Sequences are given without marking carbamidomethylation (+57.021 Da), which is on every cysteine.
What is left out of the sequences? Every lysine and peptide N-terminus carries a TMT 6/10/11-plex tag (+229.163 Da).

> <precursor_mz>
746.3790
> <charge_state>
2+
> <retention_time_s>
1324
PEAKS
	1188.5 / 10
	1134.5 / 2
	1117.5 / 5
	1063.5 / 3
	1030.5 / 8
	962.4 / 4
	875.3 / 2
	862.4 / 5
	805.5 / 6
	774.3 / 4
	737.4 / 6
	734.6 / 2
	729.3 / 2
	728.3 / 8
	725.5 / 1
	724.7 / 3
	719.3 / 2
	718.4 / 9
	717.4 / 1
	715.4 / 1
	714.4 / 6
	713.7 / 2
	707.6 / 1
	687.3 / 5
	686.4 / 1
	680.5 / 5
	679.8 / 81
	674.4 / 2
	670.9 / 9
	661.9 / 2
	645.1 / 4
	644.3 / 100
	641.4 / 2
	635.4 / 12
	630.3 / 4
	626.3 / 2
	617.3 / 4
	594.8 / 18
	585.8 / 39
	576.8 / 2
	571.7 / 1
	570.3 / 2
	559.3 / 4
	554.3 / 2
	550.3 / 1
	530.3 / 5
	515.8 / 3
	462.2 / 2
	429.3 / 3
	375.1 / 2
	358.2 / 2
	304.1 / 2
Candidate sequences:
1. QATSTSGPASAVAD	very high, 99%
Share of listed intensity explained: 22% | Taxon: Homo sapiens | Stretches of unproven order: P8-A9, V12-D14
Interpreted peaks:
304.1  y3
375.1  y4
462.2  y5
630.3  y7
687.3  y8
774.3  y9
962.4  y11
1063.5  y12
358.2  b1
429.3  b2
530.3  b3
617.3  b4
718.4  b5
805.5  b6
862.4  b7
1030.5  b9
1117.5  b10
1188.5  b11
737.4  p-H2O++
719.3  b5 isotope

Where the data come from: This one is from Homo sapiens. Conditions of this sample: run type: fraction series; strain: Jurkat; material: cells; health: T-cell acute lymphoblastic leukemia cell line; time: 4 hours; tmt channels: vehicle (DMSO) x3, ALV1 1 µM, ALV2 1 µM; fraction: 3. The protease here was trypsin. Precursors were fragmented using CID; instrument: Orbitrap Fusion Lumos. Fragment m/z values are accurate only to about 0.5.